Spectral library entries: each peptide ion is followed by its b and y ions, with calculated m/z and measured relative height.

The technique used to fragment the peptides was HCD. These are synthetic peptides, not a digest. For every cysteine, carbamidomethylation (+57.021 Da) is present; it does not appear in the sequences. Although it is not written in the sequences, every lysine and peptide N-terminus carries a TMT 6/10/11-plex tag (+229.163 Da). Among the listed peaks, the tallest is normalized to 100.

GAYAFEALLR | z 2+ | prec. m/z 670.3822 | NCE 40
175.119   100 [y1], 287.192   16 [b1], 288.203   10 [y2]
358.229   23 [b2], 401.287   4 [y3], 472.324   34 [y4]
521.292   25 [b3], 592.329   58 [b4], 601.367   4 [y5]
739.398   30 [b5], 748.435   5 [y6], 819.472   6 [y7]
868.440   36 [b6], 939.477   32 [b7], 982.536   5 [y8]
1052.561   7 [b8], 1053.573   9 [y9], 1165.646   4 [b9]

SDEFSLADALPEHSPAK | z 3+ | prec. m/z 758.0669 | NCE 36
316.202   2 [y4²⁺], 317.202   3 [b1], 376.276   18 [y1]
384.732   13 [y5²⁺], 432.229   10 [b2], 447.313   7 [y2]
449.253   3 [y6²⁺], 497.780   24 [y7²⁺], 544.366   100 [y3]
554.322   2 [y8²⁺], 561.272   10 [b3], 589.840   2 [y9²⁺]
631.398   55 [y4], 708.340   14 [b4], 768.457   14 [y5]
795.372   31 [b5], 821.402   2 [b13²⁺], 864.918   3 [b14²⁺]
897.499   5 [y6], 908.456   15 [b6], 979.493   9 [b7]
994.552   35 [y7], 1094.520   43 [b8], 1107.636   1 [y8]
1165.557   39 [b9], 1278.641   23 [b10], 1504.737   5 [b12]

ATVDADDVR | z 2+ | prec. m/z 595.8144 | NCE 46
175.119   81 [y1], 274.187   100 [y2], 301.207   25 [b1]
389.214   28 [y3], 402.255   29 [b2], 501.323   12 [b3]
504.241   2 [y4], 575.278   27 [y5], 616.350   42 [b4]
687.387   7 [b5], 690.305   4 [y6], 789.374   2 [y7]
802.414   13 [b6], 890.421   3 [y8], 917.441   16 [b7]

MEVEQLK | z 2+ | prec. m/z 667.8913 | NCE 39
361.211   55 [b1], 376.276   99 [y1], 489.360   43 [y2]
490.253   100 [b2], 589.322   41 [b3], 617.418   34 [y3]
718.364   49 [b4], 746.461   33 [y4], 845.529   22 [y5]
959.507   15 [b6], 974.572   17 [y6]

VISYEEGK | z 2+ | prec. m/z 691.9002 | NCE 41
329.239   100 [b1], 376.276   22 [y1], 433.297   44 [y2]
442.323   40 [b2], 529.355   34 [b3], 562.340   27 [y3]
691.382   31 [y4], 692.418   27 [b4], 821.461   22 [b5]
854.446   20 [y5], 941.478   41 [y6], 950.503   14 [b6]
1007.525   6 [b7], 1054.562   27 [y7]

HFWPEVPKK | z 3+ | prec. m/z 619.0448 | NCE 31
367.229   42 [b1], 376.276   31 [y1], 415.797   54 [y3²⁺]
463.740   15 [b5²⁺], 465.331   43 [y4²⁺], 514.298   41 [b2]
578.379   100 [y6²⁺], 671.418   50 [y7²⁺], 700.377   47 [b3]
740.429   11 [b8²⁺], 744.953   51 [y8²⁺], 830.586   42 [y3]
926.472   16 [b5], 1025.541   14 [b6], 1155.750   21 [y6]

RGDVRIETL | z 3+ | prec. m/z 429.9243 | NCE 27
132.102   30 [y1], 193.639   4 [b1²⁺], 222.150   3 [b2²⁺]
233.150   18 [y2], 279.664   100 [b3²⁺], 329.198   3 [b4²⁺]
407.248   10 [b5²⁺], 463.790   1 [b6²⁺], 528.312   16 [b7²⁺]
558.320   7 [b3], 578.835   11 [b8²⁺], 631.377   3 [y5]
730.446   30 [y6]

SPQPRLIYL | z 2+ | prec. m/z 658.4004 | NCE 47
132.102   3 [y1], 295.165   15 [y2], 317.202   69 [b1]
398.237   38 [b5²⁺], 414.255   3 [b2], 454.779   3 [b6²⁺]
511.321   2 [b7²⁺], 542.314   100 [b3], 639.366   4 [b4]
677.434   5 [y5], 774.487   13 [y6], 902.546   1 [y7]
999.599   14 [y8]

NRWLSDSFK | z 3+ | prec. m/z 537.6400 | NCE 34
250.661   10 [b2²⁺], 262.176   2 [y2²⁺], 343.700   3 [b3²⁺]
344.213   3 [b1], 376.276   25 [y1], 400.242   5 [b4²⁺]
443.758   5 [b5²⁺], 500.314   3 [b2], 501.272   100 [b6²⁺]
523.344   17 [y2], 544.788   5 [b7²⁺], 610.376   48 [y3]
618.322   4 [b8²⁺], 634.353   2 [y8²⁺], 725.403   8 [y4]
812.435   12 [y5], 925.519   2 [y6], 1001.537   2 [b6]

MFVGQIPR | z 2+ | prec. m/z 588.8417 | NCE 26
175.119   21 [y1], 272.172   31 [y2], 361.211   59 [b1]
385.256   4 [y3], 508.279   29 [b2], 513.314   2 [y4]
570.336   35 [y5], 607.348   32 [b3], 664.369   11 [b4]
669.404   28 [y6], 792.428   68 [b5], 816.473   68 [y7]
905.512   100 [b6]

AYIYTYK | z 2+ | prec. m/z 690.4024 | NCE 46
301.207   100 [b1], 376.276   27 [y1], 464.271   87 [b2]
539.339   17 [y2], 577.355   33 [b3], 640.387   12 [y3]
740.418   11 [b4], 803.450   9 [y4], 841.466   4 [b5]
916.534   3 [y5]

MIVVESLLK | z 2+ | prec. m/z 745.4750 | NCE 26
361.211   82 [b1], 376.276   99 [y1], 474.295   100 [b2]
489.360   71 [y2], 573.363   88 [b3], 602.444   21 [y3]
672.432   83 [b4], 689.476   73 [y4], 801.474   76 [b5]
818.518   80 [y5], 888.506   28 [b6], 917.587   89 [y6]
1001.590   44 [b7], 1016.655   90 [y7], 1114.674   60 [b8]
1129.739   67 [y8]

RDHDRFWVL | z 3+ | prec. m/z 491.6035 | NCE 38
132.102   55 [y1], 193.639   20 [b1²⁺], 231.170   29 [y2]
251.153   100 [b2²⁺], 319.682   11 [b3²⁺], 377.196   45 [b4²⁺]
386.271   14 [b1], 418.227   4 [y6²⁺], 455.246   25 [b5²⁺]
501.298   15 [b2], 528.780   16 [b6²⁺], 621.820   24 [b7²⁺]
638.357   5 [b3], 671.354   6 [b8²⁺], 720.419   19 [y5]
753.384   11 [b4], 835.446   9 [y6], 972.505   25 [y7]

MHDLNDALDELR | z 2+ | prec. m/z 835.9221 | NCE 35
175.119   52 [y1], 288.203   80 [y2], 361.211   55 [b1]
417.246   91 [y3], 478.229   35 [b6²⁺], 498.270   30 [b2]
513.747   30 [b7²⁺], 613.297   91 [b3], 627.803   34 [b9²⁺]
655.820   18 [y11²⁺], 692.324   12 [b10²⁺], 716.394   100 [y6]
726.381   13 [b4], 831.421   12 [y7], 840.424   17 [b5]
945.464   29 [y8], 955.451   74 [b6], 1026.488   24 [b7]
1058.548   81 [y9], 1173.575   43 [y10], 1254.599   35 [b9]
1310.634   48 [y11], 1383.641   19 [b10]